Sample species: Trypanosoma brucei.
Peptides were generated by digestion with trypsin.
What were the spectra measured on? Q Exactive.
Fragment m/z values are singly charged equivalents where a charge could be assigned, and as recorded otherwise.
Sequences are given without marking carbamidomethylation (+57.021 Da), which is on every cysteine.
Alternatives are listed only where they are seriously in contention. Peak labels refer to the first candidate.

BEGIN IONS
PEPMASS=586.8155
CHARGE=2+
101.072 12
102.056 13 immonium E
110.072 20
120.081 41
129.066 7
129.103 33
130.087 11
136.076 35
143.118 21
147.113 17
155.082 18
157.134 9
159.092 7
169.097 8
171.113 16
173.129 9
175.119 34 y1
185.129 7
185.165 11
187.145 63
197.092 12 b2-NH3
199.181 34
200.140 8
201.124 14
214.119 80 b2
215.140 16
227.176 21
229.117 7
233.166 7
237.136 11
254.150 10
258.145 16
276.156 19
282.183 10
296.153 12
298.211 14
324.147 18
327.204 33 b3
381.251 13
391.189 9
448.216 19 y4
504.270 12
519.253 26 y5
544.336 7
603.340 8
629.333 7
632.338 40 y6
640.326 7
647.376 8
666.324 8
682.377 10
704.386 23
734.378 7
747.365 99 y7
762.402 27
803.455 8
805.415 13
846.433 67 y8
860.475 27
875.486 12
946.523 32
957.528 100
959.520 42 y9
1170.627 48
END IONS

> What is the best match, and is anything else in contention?
VNLVDLAGSER
Estimated confidence: 99%

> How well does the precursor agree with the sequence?
The deviation from the calculated m/z of 586.8171 is -2.8 ppm.

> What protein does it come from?
Kinesin, putative (Tb11.02.0090, Q386R1), residues 279 to 289.